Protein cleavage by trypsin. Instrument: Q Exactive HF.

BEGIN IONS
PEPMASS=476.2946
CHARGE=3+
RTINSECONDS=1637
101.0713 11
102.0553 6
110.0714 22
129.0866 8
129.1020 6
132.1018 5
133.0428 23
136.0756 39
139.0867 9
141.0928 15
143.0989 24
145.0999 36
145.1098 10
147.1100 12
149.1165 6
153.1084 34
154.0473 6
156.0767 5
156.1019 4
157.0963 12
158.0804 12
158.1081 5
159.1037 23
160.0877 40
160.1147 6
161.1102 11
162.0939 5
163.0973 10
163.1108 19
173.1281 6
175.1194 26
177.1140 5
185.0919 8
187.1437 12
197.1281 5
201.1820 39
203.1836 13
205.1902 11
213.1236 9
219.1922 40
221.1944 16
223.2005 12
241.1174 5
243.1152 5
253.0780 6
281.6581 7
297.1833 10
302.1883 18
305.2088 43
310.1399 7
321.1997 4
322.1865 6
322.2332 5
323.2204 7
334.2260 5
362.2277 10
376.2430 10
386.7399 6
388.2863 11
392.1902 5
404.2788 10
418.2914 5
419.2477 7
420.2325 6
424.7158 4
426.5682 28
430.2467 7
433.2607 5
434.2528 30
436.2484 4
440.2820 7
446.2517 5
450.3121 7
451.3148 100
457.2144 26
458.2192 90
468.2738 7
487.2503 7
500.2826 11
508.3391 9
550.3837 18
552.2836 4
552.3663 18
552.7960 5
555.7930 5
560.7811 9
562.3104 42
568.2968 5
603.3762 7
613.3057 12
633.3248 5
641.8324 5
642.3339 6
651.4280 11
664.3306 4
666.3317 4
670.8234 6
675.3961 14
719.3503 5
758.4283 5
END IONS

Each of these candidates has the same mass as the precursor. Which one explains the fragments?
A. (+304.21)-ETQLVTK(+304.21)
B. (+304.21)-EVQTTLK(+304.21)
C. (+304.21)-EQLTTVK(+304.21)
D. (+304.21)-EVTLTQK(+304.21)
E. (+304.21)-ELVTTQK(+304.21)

Candidate C, (+304.21)-EQLTTVK(+304.21). A count of matched b and y ions gives 4 for A, 2 for B, 6 for C, 2 for D and 2 for E.

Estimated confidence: 95%
Interpreted peaks:
- imm Q, 101.0713
- imm E, 102.0553
- cleaved tag, 305.2088
- b1+, 434.2528
- y1+, 451.3148
- y2+, 550.3837
- b2+, 562.3104
- y3+, 651.4280
- b3+, 675.3961
- b4-H2O+, 758.4283